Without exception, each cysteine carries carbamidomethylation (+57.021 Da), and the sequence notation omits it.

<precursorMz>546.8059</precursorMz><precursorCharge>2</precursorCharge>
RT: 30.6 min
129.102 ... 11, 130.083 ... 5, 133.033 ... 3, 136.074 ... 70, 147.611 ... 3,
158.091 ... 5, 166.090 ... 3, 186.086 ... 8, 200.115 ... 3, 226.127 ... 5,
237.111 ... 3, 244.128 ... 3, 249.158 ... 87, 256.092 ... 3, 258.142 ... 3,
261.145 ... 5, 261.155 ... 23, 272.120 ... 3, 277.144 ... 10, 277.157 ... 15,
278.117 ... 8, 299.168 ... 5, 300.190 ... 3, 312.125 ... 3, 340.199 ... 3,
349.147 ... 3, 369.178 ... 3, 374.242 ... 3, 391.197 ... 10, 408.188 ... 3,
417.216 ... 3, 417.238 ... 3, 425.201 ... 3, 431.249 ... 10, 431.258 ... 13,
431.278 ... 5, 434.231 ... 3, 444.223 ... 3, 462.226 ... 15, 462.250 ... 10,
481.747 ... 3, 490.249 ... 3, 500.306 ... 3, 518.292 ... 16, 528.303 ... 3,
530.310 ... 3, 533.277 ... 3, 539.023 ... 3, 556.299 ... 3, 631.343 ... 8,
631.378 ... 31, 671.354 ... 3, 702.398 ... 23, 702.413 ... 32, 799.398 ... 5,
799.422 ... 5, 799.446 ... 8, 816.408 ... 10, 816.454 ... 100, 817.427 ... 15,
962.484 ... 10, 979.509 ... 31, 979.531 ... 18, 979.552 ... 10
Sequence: IYNAISGLNK
Probability: 99%
Mods: none
Theoretical neutral mass: 1091.5975 Da
Explained intensity: 70%
Backbone bonds with an ion: 8 of 9
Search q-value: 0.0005
Residues the ladder does not order: N9-K10
Peak labels:
129.102 ... 11 <y1-H2O>, 130.083 ... 5 <y1-NH3>, 133.033 ... 3 <?>, 136.074 ... 70 <imm Y>, 147.611 ... 3 <?>,
158.091 ... 5 <internal NA-CO>, 166.090 ... 3 <?>, 186.086 ... 8 <internal NA>, 200.115 ... 3 <?>, 226.127 ... 5 <?>,
237.111 ... 3 <?>, 244.128 ... 3 <y2-NH3>, 249.158 ... 87 <a2>, 256.092 ... 3 <?>, 258.142 ... 3 <internal ISG>,
261.145 ... 5 <?>, 261.155 ... 23 <y2>, 272.120 ... 3 <?>, 277.144 ... 10 <?>, 277.157 ... 15 <b2>,
278.117 ... 8 <internal YN>, 299.168 ... 5 <internal NAI>, 300.190 ... 3 <?>, 312.125 ... 3 <?>, 340.199 ... 3 <?>,
349.147 ... 3 <internal YNA>, 369.178 ... 3 <?>, 374.242 ... 3 <y3>, 391.197 ... 10 <b3>, 408.188 ... 3 <?>,
417.216 ... 3 <?>, 417.238 ... 3 <?>, 425.201 ... 3 <?>, 431.249 ... 10 <?>, 431.258 ... 13 <y4>,
431.278 ... 5 <?>, 434.231 ... 3 <a4>, 444.223 ... 3 <b4-H2O>, 462.226 ... 15 <b4>, 462.250 ... 10 <?>,
481.747 ... 3 <y9-NH3^2>, 490.249 ... 3 <?>, 500.306 ... 3 <?>, 518.292 ... 16 <y5>, 528.303 ... 3 <?>,
530.310 ... 3 <?>, 533.277 ... 3 <?>, 539.023 ... 3 <?>, 556.299 ... 3 <?>, 631.343 ... 8 <?>,
631.378 ... 31 <y6>, 671.354 ... 3 <?>, 702.398 ... 23 <?>, 702.413 ... 32 <y7>, 799.398 ... 5 <?>,
799.422 ... 5 <y8-NH3>, 799.446 ... 8 <?>, 816.408 ... 10 <?>, 816.454 ... 100 <y8>, 817.427 ... 15 <?>,
962.484 ... 10 <y9-NH3>, 979.509 ... 31 <?>, 979.531 ... 18 <y9>, 979.552 ... 10 <?>

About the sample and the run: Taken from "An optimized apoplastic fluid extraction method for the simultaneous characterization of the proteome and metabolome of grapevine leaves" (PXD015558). Taxon: Vitis vinifera. Recorded for this sample: material: leaf apoplastic fluid; extract: apoplastic proteins, methanol/ammonium acetate precipitated, in-gel trypsin digest. The enzyme used for digestion was trypsin. The peptides were measured on TripleTOF 6600.